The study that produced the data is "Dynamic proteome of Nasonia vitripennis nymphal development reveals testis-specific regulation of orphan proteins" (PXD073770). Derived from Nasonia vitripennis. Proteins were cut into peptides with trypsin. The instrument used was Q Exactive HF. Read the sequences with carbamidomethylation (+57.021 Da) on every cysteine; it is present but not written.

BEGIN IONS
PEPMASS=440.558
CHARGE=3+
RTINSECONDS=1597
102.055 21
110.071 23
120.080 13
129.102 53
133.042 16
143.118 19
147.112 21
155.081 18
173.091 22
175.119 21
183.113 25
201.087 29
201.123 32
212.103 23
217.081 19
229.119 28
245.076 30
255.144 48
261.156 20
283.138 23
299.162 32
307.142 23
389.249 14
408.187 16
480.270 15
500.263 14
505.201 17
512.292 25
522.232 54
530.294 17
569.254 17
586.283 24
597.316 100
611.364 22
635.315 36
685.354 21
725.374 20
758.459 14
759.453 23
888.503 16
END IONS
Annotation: 129.102 -> y1-H2O | 133.042 -> imm C(cam) | 147.112 -> y1 | 307.142 -> y2 | 408.187 -> y3 | 505.201 -> y4-NH3 | 522.232 -> y4 | 569.254 -> b5-NH3 | 586.283 -> b5 | 635.315 -> y5 | 685.354 -> b6
Assignment: DKVDQVINTCK 99%
Elemental formula: C54H94N16O20S; Protein match: Putative odorant binding protein 18 (OBP18, G8B1M3); Position in protein: 96-106; Residues the ladder does not order: D1-Q5